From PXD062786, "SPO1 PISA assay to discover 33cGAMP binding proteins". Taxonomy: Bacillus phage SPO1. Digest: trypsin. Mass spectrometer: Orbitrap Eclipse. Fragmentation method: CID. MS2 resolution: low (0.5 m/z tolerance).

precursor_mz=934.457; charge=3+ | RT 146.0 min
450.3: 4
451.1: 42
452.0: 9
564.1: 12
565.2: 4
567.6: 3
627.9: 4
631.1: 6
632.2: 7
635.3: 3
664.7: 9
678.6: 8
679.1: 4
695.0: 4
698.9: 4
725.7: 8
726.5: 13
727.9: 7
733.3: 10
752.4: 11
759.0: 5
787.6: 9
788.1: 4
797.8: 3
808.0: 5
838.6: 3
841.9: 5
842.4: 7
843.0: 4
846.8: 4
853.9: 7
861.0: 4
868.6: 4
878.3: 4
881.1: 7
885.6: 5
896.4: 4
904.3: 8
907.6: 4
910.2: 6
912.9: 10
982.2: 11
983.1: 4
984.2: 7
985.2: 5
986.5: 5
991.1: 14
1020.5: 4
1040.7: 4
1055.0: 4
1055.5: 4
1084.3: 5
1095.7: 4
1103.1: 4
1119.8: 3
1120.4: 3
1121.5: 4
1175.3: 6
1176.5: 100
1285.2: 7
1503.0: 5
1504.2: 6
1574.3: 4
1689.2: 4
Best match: [+304.2071]-SM[+15.9949]WEGASSEAFADQYEQLK[+304.2071] [95%]
Modified residues: a TMTpro tag on the N-terminus, oxidation on M2 and a TMTpro tag on K19
Elemental formula: C111[13C]14H187N25[15N]4O41S
Matched intensity: 51%
Cleavages seen: 9 of 18
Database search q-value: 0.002
Observed mass: 2800.349 Da
Order not shown by the fragments: S1-A6, S7-E9, D13-Q14, E16-Q17
Assignments: y1 (451.1), y1 M+1 (452.0), y2 (564.1), y2 M+1 (565.2), b10^2 (678.6), b11^2 (752.4), y10^2 (759.0), b12^2 (787.6), y13^2 (910.2), b6 (982.2), b6 M+1 (983.1), y5 (984.2), y5 M+1 (985.2), b15^2 (991.1), b18^2 (1176.5), b9 (1285.2)